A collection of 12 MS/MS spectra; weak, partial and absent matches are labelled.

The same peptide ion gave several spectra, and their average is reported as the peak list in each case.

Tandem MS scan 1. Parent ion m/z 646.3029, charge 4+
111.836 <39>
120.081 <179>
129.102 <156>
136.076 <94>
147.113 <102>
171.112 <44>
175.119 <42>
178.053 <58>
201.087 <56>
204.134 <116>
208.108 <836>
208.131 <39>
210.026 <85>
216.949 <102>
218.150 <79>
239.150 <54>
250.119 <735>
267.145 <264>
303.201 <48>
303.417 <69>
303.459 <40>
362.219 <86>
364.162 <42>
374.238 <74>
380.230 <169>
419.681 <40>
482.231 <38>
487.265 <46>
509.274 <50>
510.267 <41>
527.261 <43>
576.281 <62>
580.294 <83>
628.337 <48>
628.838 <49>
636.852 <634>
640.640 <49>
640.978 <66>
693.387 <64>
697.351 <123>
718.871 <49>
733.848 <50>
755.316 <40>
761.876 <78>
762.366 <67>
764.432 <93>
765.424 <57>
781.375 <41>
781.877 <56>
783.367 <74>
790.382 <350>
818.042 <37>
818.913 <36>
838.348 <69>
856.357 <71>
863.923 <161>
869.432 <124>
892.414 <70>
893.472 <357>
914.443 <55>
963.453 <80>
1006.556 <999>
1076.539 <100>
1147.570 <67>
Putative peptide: LGSHNDMTFGEGTSSRDTLRDSAK
Probability correct: 90%
Assignments: {"immonium F": 120.081, "y1-H2O": 129.102, "y1": 147.113, "b2": 171.112, "y2": 218.150, "b8-H2O++": 419.681, "y15+++": 527.261, "y16+++": 576.281, "y13++": 697.351, "b7": 755.316, "y14++": 761.876, "y14++ 13C": 762.366, "y15-H2O++": 781.375, "y15-NH3++": 781.877, "y15++": 790.382, "b8-H2O": 838.348, "b8": 856.357, "y16++": 863.923, "y17++": 914.443}

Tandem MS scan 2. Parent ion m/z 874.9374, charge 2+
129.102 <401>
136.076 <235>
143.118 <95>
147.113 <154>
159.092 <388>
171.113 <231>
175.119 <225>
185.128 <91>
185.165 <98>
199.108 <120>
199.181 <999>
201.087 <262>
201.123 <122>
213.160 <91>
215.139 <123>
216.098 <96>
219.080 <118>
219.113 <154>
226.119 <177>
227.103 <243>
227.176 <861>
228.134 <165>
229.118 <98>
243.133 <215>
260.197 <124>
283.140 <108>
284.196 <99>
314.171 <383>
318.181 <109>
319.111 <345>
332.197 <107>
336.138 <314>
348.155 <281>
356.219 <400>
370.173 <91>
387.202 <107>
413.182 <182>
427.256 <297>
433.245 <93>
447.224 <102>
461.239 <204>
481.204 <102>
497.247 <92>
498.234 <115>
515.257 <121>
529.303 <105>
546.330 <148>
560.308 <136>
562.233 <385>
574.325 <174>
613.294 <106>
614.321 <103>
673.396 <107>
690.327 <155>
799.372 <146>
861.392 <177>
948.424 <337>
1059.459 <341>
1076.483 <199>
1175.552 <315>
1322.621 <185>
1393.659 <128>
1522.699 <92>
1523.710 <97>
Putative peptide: LLEAFVQSGNKPEWM
Probability correct: 99%
Assignments: {"immonium W": 159.092, "int PE-CO": 199.108, "a2": 199.181, "int EA": 201.087, "int LE-CO": 215.139, "int QS": 216.098, "int AF": 219.113, "int PE": 227.103, "b2": 227.176, "int VQ": 228.134, "int LE": 243.133, "int LEA": 314.171, "int AFV": 318.181, "y2": 336.138, "int EAF": 348.155, "b3": 356.219, "int SGNK": 387.202, "int PEW": 413.182, "b4": 427.256, "int EAFV": 447.224, "int LEAF": 461.239, "a5": 546.330, "y4": 562.233, "b5": 574.325, "b6": 673.396, "y5": 690.327, "y7": 861.392, "y8": 948.424, "y9-NH3": 1059.459, "y9": 1076.483, "y10": 1175.552, "y11": 1322.621, "y12": 1393.659, "y13": 1522.699, "y13 13C": 1523.710}

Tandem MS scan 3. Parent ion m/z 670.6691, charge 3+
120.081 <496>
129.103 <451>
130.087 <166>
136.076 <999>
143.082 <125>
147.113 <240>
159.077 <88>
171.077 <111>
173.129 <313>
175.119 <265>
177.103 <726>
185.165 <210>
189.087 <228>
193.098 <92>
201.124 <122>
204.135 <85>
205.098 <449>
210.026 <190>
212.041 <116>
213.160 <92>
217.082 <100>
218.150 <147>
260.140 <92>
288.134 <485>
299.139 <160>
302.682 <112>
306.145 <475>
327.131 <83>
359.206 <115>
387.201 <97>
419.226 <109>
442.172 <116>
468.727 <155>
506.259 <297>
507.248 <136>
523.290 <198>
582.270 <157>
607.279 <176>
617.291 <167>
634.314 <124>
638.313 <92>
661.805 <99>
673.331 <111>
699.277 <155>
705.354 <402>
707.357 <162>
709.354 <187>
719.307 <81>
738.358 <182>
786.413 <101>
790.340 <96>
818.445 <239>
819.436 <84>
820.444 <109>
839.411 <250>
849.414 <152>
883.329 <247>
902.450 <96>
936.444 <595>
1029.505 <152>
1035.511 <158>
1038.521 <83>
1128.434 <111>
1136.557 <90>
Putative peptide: KPFEGNLN[Deamidated]AGYLAQSGNTK
Probability correct: 98%
Assignments: {"immonium F": 120.081, "y1-H2O": 129.103, "y1-NH3": 130.087, "immonium Y": 136.076, "y1": 147.113, "y4": 419.226, "y5": 506.259, "y6-NH3": 617.291, "y6": 634.314, "b6": 673.331, "y7": 705.354, "b7": 786.413, "y8": 818.445, "y8 13C": 819.436, "b10": 1029.505, "y10": 1038.521}

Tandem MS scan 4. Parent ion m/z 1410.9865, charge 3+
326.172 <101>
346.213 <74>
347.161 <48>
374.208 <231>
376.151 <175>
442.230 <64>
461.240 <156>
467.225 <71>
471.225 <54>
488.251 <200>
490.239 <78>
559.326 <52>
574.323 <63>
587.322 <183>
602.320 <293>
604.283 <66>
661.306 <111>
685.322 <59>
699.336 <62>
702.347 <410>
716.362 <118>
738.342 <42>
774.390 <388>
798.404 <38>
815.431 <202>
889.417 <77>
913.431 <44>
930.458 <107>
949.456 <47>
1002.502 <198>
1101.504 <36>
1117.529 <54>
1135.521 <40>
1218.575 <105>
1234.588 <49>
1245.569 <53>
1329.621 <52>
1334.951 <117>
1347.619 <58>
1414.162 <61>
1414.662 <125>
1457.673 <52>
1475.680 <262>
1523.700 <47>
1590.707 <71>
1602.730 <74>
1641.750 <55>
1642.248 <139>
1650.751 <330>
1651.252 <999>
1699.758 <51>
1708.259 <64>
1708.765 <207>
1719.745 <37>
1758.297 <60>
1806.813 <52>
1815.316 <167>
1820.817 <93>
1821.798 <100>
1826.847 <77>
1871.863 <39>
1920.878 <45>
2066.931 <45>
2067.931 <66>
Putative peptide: LDPYINVDPGTMSPIQ[Deamidated]HGEVFVTEDGAETDLDLGHYER
Probability correct: 99%
Assignments: {"b3": 326.172, "int VFV": 346.213, "int PYI": 374.208, "int DPY": 376.151, "int INVD": 442.230, "y3": 467.225, "b4-H2O": 471.225, "int PYIN": 488.251, "a5": 574.323, "int PYINV": 587.322, "b5": 602.320, "y4": 604.283, "y5": 661.306, "b6-NH3": 699.336, "int PYINVD": 702.347, "b6": 716.362, "y13++": 738.342, "y6": 774.390, "b7-NH3": 798.404, "b7": 815.431, "y7": 889.417, "b8-NH3": 913.431, "b8": 930.458, "y8": 1002.502, "y9": 1117.529, "y10": 1218.575, "y11-H2O": 1329.621, "y36+++": 1334.951, "y11": 1347.619, "y25++": 1414.662, "y13-H2O": 1457.673, "y13": 1475.680, "y27++": 1523.700, "y14": 1590.707, "y29++": 1602.730, "y30-H2O++": 1642.248, "y30++": 1651.252, "y31-H2O++": 1699.758, "y31++": 1708.765, "y15": 1719.745, "y32++": 1758.297, "y33-NH3++": 1806.813, "y33++": 1815.316, "y34++": 1871.863, "y18": 2066.931, "y18 13C": 2067.931}

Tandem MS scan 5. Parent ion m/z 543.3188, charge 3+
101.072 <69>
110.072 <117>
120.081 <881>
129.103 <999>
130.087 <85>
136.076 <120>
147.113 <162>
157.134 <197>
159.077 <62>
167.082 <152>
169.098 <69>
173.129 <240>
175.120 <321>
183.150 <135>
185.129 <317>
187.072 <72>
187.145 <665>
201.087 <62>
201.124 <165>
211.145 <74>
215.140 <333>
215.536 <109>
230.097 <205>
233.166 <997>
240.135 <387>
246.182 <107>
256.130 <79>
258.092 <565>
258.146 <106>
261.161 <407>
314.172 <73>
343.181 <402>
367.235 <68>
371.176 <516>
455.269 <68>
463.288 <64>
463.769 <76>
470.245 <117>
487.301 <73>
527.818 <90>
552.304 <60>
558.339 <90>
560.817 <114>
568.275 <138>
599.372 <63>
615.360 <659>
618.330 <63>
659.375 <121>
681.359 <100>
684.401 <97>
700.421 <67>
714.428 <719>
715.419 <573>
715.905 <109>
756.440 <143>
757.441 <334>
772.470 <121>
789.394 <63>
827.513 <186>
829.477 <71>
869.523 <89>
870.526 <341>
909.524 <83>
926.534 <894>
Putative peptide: LFIAEKPAVANDIVK
Probability correct: 99%
Assignments: {"immonium F": 120.081, "y1-H2O": 129.103, "y1-NH3": 130.087, "y1": 147.113, "a2": 233.166, "y2": 246.182, "b2": 261.161, "int IAE": 314.172, "y9++": 463.769, "y10++": 527.818, "int PAVAND": 568.275, "y6": 659.375, "y13++": 684.401, "y8": 829.477, "y9": 926.534}

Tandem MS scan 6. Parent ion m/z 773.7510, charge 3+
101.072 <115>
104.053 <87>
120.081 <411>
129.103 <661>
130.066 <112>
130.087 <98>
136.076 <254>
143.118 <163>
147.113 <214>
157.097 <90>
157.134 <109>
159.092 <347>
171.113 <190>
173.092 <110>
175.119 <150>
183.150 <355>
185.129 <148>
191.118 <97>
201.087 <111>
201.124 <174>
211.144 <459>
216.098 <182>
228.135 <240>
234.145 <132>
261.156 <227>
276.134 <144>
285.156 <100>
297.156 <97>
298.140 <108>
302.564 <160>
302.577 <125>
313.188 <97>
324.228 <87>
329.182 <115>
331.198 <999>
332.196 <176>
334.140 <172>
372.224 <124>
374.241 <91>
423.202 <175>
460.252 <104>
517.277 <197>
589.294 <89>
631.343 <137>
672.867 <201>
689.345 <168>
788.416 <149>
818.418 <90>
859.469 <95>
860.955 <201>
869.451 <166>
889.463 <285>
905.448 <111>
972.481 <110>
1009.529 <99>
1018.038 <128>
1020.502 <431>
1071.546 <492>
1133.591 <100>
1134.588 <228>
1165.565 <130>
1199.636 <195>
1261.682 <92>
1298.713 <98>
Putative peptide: LGIN[Deamidated]TVFFQVKPDGTALWPSK
Probability correct: 99%
Assignments: {"immonium Q": 101.072, "immonium F": 120.081, "y1-H2O": 129.103, "y1-NH3": 130.087, "a2": 143.118, "y1": 147.113, "y3-H2O++": 157.097, "immonium W": 159.092, "b2": 171.113, "y2": 234.145, "y3-H2O": 313.188, "y3": 331.198, "y3 13C": 332.196, "int FFQ": 423.202, "y4": 517.277, "y8": 859.469, "y15++": 860.955, "y18-H2O++": 1009.529, "y10": 1071.546, "y11": 1199.636, "y12": 1298.713}

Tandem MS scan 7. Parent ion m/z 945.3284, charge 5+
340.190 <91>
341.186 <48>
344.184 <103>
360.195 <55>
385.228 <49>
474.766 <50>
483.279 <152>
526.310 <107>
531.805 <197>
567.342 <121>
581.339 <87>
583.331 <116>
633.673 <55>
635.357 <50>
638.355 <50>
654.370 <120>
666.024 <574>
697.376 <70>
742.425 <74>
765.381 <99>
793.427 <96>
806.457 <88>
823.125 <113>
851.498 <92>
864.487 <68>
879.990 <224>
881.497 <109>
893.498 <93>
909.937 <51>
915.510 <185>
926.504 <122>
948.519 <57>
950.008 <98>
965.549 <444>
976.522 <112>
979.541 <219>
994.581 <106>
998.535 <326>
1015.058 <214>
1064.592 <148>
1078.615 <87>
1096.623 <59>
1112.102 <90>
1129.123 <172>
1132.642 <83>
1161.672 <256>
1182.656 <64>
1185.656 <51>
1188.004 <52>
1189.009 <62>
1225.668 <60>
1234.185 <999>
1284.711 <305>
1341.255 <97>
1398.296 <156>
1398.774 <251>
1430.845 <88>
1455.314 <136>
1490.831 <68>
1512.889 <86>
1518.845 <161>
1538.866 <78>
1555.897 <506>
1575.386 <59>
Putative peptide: LGVPKDQLNPVPAMLLGALNLTPIEVAQAFQTIASGGNRAPLSALR
Probability correct: 90%
Assignments: {"int PIE": 340.190, "int PKD": 341.186, "b9-NH3++": 474.766, "b9++": 483.279, "int PAMLL": 526.310, "b10++": 531.805, "b11++": 581.339, "int PAMLLG": 583.331, "y13++": 635.357, "int PIEVAQ": 638.355, "y15++": 742.425, "y16++": 806.457, "y24+++": 823.125, "b8": 851.498, "y17++": 879.990, "y18++": 915.510, "b9-NH3": 948.519, "b9": 965.549, "y19++": 979.541, "y20++": 1015.058, "y21++": 1064.592, "y22++": 1129.123, "b11": 1161.672, "y23++": 1185.656, "y35+++": 1188.004, "y24-NH3++": 1225.668, "y24++": 1234.185, "y25++": 1284.711, "y26++": 1341.255, "y30++": 1518.845, "y31++": 1575.386}

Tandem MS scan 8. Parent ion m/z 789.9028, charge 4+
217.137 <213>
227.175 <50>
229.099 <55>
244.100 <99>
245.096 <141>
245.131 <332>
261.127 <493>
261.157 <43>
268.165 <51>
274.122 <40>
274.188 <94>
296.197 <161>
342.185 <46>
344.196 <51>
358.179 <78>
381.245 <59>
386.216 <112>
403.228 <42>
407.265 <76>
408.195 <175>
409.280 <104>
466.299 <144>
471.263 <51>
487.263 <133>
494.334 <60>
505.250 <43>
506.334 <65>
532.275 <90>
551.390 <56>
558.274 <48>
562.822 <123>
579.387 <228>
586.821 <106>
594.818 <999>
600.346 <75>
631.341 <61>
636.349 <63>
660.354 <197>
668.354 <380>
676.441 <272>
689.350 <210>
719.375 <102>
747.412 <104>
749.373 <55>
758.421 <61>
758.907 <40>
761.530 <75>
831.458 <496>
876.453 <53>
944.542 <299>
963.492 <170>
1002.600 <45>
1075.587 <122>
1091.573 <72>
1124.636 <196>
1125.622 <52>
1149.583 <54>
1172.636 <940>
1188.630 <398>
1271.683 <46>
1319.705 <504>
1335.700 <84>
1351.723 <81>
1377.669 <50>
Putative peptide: LC[Carbamidomethyl]ANVPAQHAIQTALGGYQSISEFITPGGR
Probability correct: 90%
Assignments: {"b2": 274.122, "y4": 386.216, "y5": 487.263, "b5": 558.274, "y6": 600.346, "y7": 747.412, "y8": 876.453, "y9": 963.492, "b26-NH3++": 1377.669}

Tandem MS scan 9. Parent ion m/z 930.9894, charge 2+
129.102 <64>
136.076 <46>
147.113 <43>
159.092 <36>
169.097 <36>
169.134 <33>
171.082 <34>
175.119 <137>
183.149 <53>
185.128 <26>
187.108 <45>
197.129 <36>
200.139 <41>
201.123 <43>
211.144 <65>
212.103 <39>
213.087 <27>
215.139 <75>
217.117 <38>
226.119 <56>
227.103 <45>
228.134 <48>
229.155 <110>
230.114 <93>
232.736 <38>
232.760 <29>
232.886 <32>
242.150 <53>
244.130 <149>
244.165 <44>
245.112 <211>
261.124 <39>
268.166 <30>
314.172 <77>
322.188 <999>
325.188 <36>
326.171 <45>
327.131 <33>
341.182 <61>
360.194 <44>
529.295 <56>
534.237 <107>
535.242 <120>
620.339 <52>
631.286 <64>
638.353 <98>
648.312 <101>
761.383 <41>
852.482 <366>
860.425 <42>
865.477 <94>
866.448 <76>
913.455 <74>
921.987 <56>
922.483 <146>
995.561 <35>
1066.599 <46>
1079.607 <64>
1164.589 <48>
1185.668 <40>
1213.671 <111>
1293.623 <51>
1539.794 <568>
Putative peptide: LANLREQGIAFPNDFR
Probability correct: 99%
Assignments: {"y1": 175.119, "b2": 185.128, "int NL-CO": 200.139, "int PN": 212.103, "int NL": 228.134, "int GIA": 242.150, "y2": 322.188, "int PND": 327.131, "y4-NH3": 534.237, "y5-NH3": 631.286, "y5": 648.312, "parent-H2O++": 921.987, "parent-NH3++": 922.483, "b9": 995.561, "b10": 1066.599, "y10": 1164.589, "a11": 1185.668, "b11": 1213.671, "y11": 1293.623, "b14": 1539.794}

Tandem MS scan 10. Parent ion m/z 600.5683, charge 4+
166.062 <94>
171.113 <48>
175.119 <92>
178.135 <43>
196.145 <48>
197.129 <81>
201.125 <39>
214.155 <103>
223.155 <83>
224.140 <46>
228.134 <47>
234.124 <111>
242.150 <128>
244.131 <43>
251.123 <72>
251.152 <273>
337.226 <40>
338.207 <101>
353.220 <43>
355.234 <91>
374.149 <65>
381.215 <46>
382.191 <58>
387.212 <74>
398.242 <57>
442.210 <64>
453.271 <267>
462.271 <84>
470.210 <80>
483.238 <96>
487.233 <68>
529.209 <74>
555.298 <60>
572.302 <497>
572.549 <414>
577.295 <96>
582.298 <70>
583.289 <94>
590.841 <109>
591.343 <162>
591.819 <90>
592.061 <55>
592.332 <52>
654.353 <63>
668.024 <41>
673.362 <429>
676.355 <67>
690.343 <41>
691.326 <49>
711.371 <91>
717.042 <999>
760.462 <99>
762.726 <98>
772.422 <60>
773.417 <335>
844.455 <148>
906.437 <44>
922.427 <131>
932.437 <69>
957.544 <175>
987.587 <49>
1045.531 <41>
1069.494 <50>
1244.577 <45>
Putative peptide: LHMGHVRNYTIGDVIARYQR
Probability correct: 90%
Assignments: {"y1": 175.119, "a2": 223.155, "b2": 251.152, "b3": 382.191, "y7++": 453.271, "y19++++": 572.302, "y19++++ 13C": 572.549, "y16+++": 654.353, "y17+++": 673.362, "y5-NH3": 676.355, "y18+++": 717.042, "y19+++": 762.726}

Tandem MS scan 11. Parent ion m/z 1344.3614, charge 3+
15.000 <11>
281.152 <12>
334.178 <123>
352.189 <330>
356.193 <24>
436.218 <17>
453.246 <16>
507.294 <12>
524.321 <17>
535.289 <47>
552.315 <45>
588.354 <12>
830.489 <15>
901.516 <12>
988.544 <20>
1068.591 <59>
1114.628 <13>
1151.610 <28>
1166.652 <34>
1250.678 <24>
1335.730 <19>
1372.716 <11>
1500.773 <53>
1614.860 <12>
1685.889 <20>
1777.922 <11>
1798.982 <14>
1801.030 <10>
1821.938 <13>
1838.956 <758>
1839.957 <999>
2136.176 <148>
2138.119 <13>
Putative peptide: LGANPVPLQLAIGAEEHFTGVVDLVKMKAINWNDADQG
Probability correct: 60%
Runners-up: other 40%
Assignments: {"b4": 356.193, "b5-NH3": 436.218, "b5": 453.246, "a6": 524.321, "b6-NH3": 535.289, "b6": 552.315, "y15-NH3": 1685.889, "b18-H2O": 1839.957}

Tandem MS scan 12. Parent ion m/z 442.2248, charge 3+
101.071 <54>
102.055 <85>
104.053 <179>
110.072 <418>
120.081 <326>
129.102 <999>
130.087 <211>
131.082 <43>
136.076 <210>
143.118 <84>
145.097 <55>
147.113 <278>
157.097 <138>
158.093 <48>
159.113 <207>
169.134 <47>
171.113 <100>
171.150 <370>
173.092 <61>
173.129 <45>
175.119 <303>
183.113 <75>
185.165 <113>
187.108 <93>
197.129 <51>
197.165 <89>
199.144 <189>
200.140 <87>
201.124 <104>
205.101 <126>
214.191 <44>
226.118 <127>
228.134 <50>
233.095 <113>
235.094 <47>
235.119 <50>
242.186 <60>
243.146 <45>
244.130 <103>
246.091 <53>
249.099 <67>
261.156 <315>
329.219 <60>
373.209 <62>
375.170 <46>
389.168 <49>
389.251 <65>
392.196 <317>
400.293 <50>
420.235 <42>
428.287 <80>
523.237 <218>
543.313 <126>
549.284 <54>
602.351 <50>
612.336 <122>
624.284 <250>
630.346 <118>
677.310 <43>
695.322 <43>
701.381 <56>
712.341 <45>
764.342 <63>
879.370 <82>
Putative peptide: KISVDSATMMNK
Probability correct: 99%
Assignments: {"immonium M": 104.053, "y1-H2O": 129.102, "y1-NH3": 130.087, "y2++": 131.082, "y1": 147.113, "a2": 214.191, "b2": 242.186, "y2-H2O": 243.146, "y2-NH3": 244.130, "y2": 261.156, "b3": 329.219, "y3-NH3": 375.170, "int SVDS": 389.168, "y3": 392.196, "a4": 400.293, "b4": 428.287, "y4": 523.237, "b5": 543.313, "a6": 602.351, "b6-H2O": 612.336, "y5": 624.284, "b6": 630.346, "y6-H2O": 677.310, "y6": 695.322, "b7": 701.381, "y7-H2O": 764.342, "y8-H2O": 879.370}

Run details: Organism(s): Escherichia coli. Fragmentation was carried out by HCD.